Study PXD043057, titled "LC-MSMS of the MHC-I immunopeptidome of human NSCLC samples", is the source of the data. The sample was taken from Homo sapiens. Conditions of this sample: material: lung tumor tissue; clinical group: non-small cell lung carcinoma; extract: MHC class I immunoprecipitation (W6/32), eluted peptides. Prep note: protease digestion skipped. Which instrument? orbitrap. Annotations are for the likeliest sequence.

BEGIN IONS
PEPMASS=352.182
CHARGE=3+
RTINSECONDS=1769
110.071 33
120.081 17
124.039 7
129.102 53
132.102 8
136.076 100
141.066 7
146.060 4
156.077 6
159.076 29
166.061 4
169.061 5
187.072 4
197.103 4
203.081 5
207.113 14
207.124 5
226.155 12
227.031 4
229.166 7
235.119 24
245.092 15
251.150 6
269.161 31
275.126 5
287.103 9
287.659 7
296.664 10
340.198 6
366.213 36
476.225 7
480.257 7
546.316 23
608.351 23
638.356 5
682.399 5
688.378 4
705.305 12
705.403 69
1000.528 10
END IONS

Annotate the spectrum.
132.102 y1, 269.161 y2, 366.213 y3, 480.257 y4, 608.351 y5, 705.403 y6, 187.072 b2, 251.150 y2-H2O, 688.378 y6-NH3, 169.061 b2-H2O, 159.076 a2, 207.124 int. PH-CO, 226.155 int. PK, 235.119 int. PH, 340.198 int. PKN, 110.071 H immonium, 136.076 Y immonium

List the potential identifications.
DAYPKNPHL [near certain, 99%]

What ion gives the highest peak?
Peak at m/z 136.076, assigned Y immonium: the immonium ion of tyrosine.

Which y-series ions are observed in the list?
y1, y2, y3, y4, y5 and y6.

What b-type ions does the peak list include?
b2.